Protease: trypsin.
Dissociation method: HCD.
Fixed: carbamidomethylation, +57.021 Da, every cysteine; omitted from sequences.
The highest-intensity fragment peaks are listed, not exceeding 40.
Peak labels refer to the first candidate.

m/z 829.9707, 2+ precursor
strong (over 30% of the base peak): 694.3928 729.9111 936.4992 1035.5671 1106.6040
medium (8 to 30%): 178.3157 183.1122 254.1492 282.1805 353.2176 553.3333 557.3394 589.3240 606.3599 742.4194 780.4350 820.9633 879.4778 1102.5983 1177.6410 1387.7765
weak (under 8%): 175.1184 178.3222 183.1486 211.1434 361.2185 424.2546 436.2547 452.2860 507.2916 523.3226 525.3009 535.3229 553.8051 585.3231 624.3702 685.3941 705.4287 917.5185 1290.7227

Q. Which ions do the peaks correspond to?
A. 175.1184 = y1 +R, 361.2185 = y3 +SV, 557.3394 = y5 +PV, 685.3941 = y6 +Q, 742.4194 = y7 +G, 879.4778 = y8 +H, 936.4992 = y9 +G, 1035.5671 = y10 +V, 1106.6040 = y11 +A, 553.8051 = y11(2+), 1177.6410 = y12 +A, 589.3240 = y12(2+), 1290.7227 = y13 +L, 1387.7765 = y14 +P, 694.3928 = y14(2+), 729.9111 = y15(2+) +A, 780.4350 = y16(2+) +T, 553.3333 = b6, 624.3702 = b7 +A, 917.5185 = b10 +VGH, 1102.5983 = b12 +GQ, 183.1122 = b2-H2O, 254.1492 = b3-H2O, 535.3229 = b6-H2O, 606.3599 = b7-H2O, 705.4287 = b8-H2O, 820.9633 = prec-H2O(2+), 183.1486 = int PL-CO, 211.1434 = int PL, 282.1805 = int APL, 353.2176 = int APLA, 452.2860 = int PLAAV

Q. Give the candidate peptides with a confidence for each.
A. VTAPLAAVGHGQPVSVR
Probability correct: 99%